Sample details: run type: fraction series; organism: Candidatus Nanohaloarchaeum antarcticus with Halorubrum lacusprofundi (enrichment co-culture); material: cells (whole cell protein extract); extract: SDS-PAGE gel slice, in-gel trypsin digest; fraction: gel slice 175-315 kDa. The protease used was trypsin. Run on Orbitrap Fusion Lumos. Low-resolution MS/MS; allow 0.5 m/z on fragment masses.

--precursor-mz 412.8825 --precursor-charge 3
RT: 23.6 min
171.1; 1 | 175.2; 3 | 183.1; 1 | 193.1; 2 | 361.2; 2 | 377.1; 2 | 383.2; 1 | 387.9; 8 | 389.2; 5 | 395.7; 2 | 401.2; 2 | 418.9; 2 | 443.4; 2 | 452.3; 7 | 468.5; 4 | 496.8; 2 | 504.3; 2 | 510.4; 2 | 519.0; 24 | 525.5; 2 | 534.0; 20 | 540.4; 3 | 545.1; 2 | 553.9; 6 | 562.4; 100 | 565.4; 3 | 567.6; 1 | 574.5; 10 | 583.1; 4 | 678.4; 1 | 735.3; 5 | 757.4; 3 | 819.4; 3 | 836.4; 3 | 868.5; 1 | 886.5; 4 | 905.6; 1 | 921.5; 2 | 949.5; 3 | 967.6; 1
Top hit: LGYENRDTIR (prob. 0.99)
Molecular formula: C52H85N17O18
Theoretical neutral mass: 1235.6258 Da
Mass error: -0.1 ppm
Intensity explained: 61%
Bonds covered: 7 of 9
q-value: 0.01
Order not shown by the fragments: N5-D7
Peak identities: [(175.2, "y1"), (389.2, "y3"), (387.9, "y6(2+)"), (452.3, "y7(2+)"), (534.0, "y8(2+)"), (562.4, "y9(2+)"), (949.5, "b8"), (757.4, "y6-17"), (886.5, "y7-17")]